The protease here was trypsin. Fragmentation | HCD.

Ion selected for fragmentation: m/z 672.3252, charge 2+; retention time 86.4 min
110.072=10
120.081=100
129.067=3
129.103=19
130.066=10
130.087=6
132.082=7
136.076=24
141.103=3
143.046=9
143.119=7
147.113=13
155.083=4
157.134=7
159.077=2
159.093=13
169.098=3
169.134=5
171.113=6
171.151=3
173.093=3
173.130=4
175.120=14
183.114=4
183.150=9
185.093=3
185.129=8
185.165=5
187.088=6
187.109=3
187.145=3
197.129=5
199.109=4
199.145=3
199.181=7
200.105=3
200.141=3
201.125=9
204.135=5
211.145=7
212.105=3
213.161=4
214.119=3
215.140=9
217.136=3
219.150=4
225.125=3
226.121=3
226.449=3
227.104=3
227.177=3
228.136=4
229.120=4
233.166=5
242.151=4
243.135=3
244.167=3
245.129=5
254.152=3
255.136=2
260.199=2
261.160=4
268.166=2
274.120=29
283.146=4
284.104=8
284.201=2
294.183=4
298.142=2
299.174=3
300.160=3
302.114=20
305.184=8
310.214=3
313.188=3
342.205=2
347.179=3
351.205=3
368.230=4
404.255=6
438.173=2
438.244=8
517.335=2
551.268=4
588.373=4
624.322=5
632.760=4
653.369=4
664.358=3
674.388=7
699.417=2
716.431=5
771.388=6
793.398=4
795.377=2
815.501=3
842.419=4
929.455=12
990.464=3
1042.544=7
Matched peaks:
147.113 y1
294.183 y2
351.205 y3
438.244 y4
624.322 y5
771.388 y6
842.419 y7
929.455 y8
1042.544 y9
302.114 b2
129.103 y1-H2O
130.087 y1-NH3
284.104 b2-H2O
274.120 a2
120.081 F immonium
159.093 W immonium
Sequence: DWLSAFWSGFK, probability 99%
Mods: none; Formula: C67H86N14O16; Calculated mass: 1342.6346 Da; Error: +0.9 ppm; Share of listed intensity explained: 40%